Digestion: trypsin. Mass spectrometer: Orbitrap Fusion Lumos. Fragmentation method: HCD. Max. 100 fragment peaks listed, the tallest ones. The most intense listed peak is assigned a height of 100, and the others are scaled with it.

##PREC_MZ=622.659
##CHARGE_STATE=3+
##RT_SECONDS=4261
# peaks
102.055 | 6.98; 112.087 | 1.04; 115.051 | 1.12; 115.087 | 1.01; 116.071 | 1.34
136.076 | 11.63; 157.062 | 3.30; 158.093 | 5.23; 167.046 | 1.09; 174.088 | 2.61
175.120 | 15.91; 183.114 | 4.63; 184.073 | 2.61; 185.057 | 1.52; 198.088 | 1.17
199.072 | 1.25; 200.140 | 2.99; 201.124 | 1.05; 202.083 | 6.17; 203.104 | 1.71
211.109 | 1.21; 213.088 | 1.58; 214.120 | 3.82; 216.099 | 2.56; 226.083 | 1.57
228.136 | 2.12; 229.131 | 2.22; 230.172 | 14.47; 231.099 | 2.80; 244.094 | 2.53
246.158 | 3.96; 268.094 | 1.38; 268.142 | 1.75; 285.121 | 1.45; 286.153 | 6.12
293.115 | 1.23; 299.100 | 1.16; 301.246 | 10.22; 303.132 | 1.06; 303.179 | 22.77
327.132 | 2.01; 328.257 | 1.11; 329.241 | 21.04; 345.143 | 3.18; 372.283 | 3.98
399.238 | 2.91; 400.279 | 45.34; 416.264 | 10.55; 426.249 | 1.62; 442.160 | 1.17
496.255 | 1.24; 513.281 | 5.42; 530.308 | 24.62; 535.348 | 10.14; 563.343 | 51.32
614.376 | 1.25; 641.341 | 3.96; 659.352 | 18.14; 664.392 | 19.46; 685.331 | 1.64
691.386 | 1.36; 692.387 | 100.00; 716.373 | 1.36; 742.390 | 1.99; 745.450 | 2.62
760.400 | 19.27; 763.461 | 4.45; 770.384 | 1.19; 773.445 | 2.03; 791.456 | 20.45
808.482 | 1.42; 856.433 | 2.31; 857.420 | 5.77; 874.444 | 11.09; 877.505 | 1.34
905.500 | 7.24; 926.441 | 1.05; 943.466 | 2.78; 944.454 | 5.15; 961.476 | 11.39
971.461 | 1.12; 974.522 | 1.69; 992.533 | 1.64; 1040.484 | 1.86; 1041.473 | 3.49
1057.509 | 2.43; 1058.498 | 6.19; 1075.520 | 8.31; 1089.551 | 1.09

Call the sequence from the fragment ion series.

Precursor neutral mass is 1864.955 Da (m/z 622.659, charge state 3+).

The y ladder begins at 19.018 (water plus a proton) and is read from the C-terminus:
y1 175.120: +156.102 = R
y2 246.158: +71.038 = A
y3 303.179: +57.021 = G
y4 416.264: +113.085 = L/I
y5 530.308: +114.044 = N
y6 659.352: +129.044 = E
y7 760.400: +101.048 = T
y8 874.444: +114.044 = N
y9 961.476: +87.032 = S
y10 1075.520: +114.044 = N
From the last y ion up to MH+: 790.44 = an open gap

b ladder from the N-terminus, baseline proton = 1.007:
b1 329.241: +328.234 = V with the terminal +229.16
b2 400.279: +71.038 = A
b3 563.343: +163.064 = Y
b4 692.387: +129.044 = E
b5 791.456: +99.069 = V
b6 905.500: +114.044 = N
b7 992.533: +87.033 = S

Record: peptide [TMT6plex]-VAYEVNSNTENIGAR, matched; mass 1864.948 Da, calculated. These steps cannot tell L from I.

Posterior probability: 99%
Annotation:
  692.39 b4
  563.34 b3
  400.28 b2
  530.31 y5
  303.18 y3
  329.24 b1
  791.46 b5
  664.39 a4
  760.40 y7
  659.35 y6
  175.12 y1
  230.17 tag ion
  136.08 imm Y
  961.48 y9
  874.44 y8
  416.26 y4
  301.25 a1
  535.35 a3
  1075.52 y10
  905.50 b6
  102.06 imm E
  1058.50 y10-NH3
  202.08 NS internal
  286.15 y3-NH3
  857.42 y8-NH3
  513.28 y5-NH3
  158.09 y1-NH3
  944.45 y9-NH3
  763.46 a5
  372.28 a2
  641.34 y6-H2O
  246.16 y2
  214.12 VN internal
  345.14 NTE internal
  200.14 NI-CO internal
  399.24 y4-NH3
  231.10 TE internal
  943.47 y9-H2O
  174.09 NS-CO internal
  184.07 NS-H2O internal
  216.10 NT internal
  244.09 EN internal
  1057.51 y10-H2O
  856.43 y8-H2O
  229.13 y2-NH3
  228.14 NI internal
  773.45 b5-H2O
  327.13 NTE-H2O internal
  742.39 y7-H2O
  203.10 TE-CO internal
  974.52 b7-H2O
  992.53 b7
  213.09 TE-H2O internal
  226.08 EN-H2O internal
  285.12 SNT-H2O internal
  877.51 a6
  293.12 YE internal
  198.09 NT-H2O internal
  1089.55 b8-NH3
  303.13 SNT internal
  112.09 imm R-NH3